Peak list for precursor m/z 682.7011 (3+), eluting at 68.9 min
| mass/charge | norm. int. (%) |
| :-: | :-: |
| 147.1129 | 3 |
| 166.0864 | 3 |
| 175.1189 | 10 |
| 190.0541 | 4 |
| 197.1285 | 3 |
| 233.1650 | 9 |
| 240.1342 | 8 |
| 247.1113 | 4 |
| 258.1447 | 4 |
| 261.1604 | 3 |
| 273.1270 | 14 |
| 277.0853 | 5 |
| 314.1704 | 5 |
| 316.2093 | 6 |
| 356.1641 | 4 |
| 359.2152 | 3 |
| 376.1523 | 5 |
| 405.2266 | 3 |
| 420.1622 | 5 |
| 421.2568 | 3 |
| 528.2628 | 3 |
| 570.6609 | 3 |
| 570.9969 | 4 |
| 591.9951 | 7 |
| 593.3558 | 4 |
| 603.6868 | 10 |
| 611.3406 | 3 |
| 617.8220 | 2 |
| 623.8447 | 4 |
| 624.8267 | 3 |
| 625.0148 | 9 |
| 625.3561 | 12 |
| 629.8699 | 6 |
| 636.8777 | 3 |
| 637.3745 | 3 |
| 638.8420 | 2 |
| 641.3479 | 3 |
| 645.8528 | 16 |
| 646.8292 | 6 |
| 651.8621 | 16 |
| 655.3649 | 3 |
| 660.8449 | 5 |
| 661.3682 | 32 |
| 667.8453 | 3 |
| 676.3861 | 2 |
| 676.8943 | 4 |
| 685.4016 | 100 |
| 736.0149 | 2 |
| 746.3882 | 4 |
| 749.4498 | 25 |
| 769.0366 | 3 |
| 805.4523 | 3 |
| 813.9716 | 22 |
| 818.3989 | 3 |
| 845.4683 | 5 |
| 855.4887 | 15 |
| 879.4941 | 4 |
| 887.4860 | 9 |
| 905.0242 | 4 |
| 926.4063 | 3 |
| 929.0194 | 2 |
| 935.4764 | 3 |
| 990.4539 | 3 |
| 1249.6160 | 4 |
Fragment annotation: 175.12 y1; 421.26 y3; 593.36 y10 2+; 636.88 y11 2+; 685.40 y12 2+; 749.45 y13 2+; 813.97 y14 2+; 887.49 y15 2+; 592.00 y15 3+; 625.01 y16 3+; 273.13 b2; 420.16 b3; 746.39 y6-NH3; 845.47 y7-NH3; 676.89 y12-NH3 2+; 805.45 y14-NH3 2+; 855.49 y15-CH4SO 2+; 356.16 b3-CH4SO; 661.37 precursor-CH4SO 3+; 240.13 int EK-H2O; 247.11 int VM(+15.99); 258.14 int EK; 277.09 int M(+15.99)E; 376.15 int VM(+15.99)E; 637.37 y11 2+ M+1
Ranked matches:
  (+42.01)-MVM(+15.99)EKPSPLLVGREFVR (tentative)
  (+42.01)-M(+15.99)VMEKPSPLLVGREFVR (tentative)
The peaks do not settle the modification site.

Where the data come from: In terms of species, the sample is from Mus musculus. Conditions of this sample: strain: NRAS-mutated mouse melanoma cells; material: cultured melanoma cells; medium: HAM F-12 with 10% fetal bovine serum; extract: anti-ARAF immunoprecipitation, on-bead tryptic digest. The enzyme used for digestion was trypsin. These are HCD spectra acquired on Q Exactive HF-X.